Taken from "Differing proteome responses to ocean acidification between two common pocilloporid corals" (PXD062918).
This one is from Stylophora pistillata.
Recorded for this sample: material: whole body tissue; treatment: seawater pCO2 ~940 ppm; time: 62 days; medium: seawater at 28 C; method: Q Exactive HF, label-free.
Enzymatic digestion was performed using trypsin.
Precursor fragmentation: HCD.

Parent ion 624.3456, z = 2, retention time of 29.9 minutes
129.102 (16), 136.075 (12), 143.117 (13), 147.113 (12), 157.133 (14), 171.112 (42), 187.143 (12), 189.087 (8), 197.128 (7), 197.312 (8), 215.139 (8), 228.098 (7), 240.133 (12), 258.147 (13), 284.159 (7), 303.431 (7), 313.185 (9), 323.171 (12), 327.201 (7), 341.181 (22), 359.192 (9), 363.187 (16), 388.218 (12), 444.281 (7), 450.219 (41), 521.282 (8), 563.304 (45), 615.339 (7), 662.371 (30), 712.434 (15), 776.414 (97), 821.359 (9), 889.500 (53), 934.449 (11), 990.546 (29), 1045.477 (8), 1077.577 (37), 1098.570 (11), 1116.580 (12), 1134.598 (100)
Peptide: IGSTINVLSSEK (98%)
PTMs: none; Molecular formula: C53H94N14O20; Calculated mass: 1246.6769 Da; Precursor mass error: -0.2 ppm; Share of listed intensity explained: 81%
Marked peaks: 147.11 (y(1)+) | 363.19 (y(3)+) | 450.22 (y(4)+) | 563.30 (y(5)+) | 662.37 (y(6)+) | 776.41 (y(7)+) | 889.50 (y(8)+) | 990.55 (y(9)+) | 1077.58 (y(10)+) | 1134.60 (y(11)+) | 171.11 (b(2)+) | 258.15 (b(3)+) | 359.19 (b(4)+) | 129.10 (y(1)-H2O+) | 1116.58 (y(11)-H2O+) | 240.13 (b(3)-H2O+) | 341.18 (b(4)-H2O+) | 143.12 (a(2)+) | 615.34 (precursor-H2O++) | 187.14 (internal-TI-CO) | 189.09 (internal-ST) | 197.13 (internal-TI-H2O) | 215.14 (internal-TI) | 327.20 (internal-INV)